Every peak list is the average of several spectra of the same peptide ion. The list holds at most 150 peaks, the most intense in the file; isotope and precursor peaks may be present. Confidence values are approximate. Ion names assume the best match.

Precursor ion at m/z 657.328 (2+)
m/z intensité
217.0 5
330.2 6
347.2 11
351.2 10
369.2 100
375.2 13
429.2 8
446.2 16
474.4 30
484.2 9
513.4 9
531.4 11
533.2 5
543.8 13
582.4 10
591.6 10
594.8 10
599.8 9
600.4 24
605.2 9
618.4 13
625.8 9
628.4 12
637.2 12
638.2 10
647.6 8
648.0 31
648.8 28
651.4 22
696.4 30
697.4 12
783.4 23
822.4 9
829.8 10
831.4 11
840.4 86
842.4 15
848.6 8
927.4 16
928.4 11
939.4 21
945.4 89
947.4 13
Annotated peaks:
369.2,y3 +PPR
484.2,y4 +D
696.4,y6 +PD
783.4,y7 +S
840.4,y8 +G
939.4,y9 +V
543.8,y10 2+ +F
375.2,b4
474.4,b5 +V
531.4,b6 +G
618.4,b7 +S
945.4,b10 +PDD
351.2,y3-H2O
822.4,y8-H2O
513.4,b6-H2O
927.4,b10-H2O
347.2,a4
446.2,a5
600.4,y11 2+ or b7-H2O
648.0,p-H2O 2+
928.4,b10-H2O iso1
Ranked matches:
1. GGLFVGSPDDPPR: 0.99
Chemical formula: C58H88N16O19
Share of listed intensity explained: 70%
Cleavages seen: 7 of 12
Stretches of unproven order: G1-L3, P8-D9, P11-R13

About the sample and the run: The sample comes from Danio rerio. The technique used to fragment the peptides was CID. Fragment masses are of low resolution, good to about 0.5 m/z.